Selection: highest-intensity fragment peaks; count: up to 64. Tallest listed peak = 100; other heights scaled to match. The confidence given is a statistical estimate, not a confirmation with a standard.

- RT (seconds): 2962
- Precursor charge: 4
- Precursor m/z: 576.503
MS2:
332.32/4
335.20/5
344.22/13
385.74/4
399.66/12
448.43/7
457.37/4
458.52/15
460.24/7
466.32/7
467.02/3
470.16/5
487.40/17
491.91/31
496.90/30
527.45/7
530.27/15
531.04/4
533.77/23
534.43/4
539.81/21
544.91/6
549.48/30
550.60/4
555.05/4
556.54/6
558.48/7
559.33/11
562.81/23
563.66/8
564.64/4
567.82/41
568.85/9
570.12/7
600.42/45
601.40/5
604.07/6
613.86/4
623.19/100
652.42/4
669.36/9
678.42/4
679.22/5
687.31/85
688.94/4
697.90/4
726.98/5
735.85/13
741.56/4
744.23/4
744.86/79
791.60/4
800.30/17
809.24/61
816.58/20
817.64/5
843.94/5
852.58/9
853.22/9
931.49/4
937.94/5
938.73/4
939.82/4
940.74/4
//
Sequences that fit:
1. HYADISEDQFDFHSYC(cam)LR 99%
Modifications: carbamidomethylation on C16; Molecular formula: C102H139N27O33S; Share of listed intensity explained: 48%; Bonds covered: 9 of 17; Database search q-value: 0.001; Observed mass: 2301.983 Da
Identified fragments: a3 or b6(2+) 344.22, y3 448.43, y10(3+) 458.52, b4 487.40, y7(2+) 491.91, y11(3+) 496.90, b9(2+) or b13-H2O(3+) 530.27, y12(3+) 539.81, y8(2+) 549.48, b5 600.42, b5 M+1 601.40, b10(2+) 604.07, y9(2+) 623.19, b6-H2O 669.36, y12(2+) 809.24, b7 816.58, b7 M+1 817.64, y13(2+) 852.58, b8 931.49

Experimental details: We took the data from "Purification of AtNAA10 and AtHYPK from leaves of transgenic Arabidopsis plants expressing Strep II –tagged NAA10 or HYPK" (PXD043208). The sample analysed here came from Arabidopsis thaliana. Strep II-tagged NAA10 (in Col-0 background) and HYPK (in hypk-3 mutant background) were expressed in transgenic Arabidopsis, and the tagged proteins were affinity-purified from leaves of six-week-old short-day soil-grown plants to identify interaction partners of the N-terminal acetyltransferase A complex by mass spectrometry. Recorded for this sample: material: leaf; time: 6 weeks after germination; medium: soil, short-day; extract: Strep-Tactin XT affinity pull-down eluate. Protease used: trypsin. The measurements used Q Exactive HF as the mass spectrometer and CID for fragmentation. Low-resolution MS/MS; allow 0.5 m/z on fragment masses.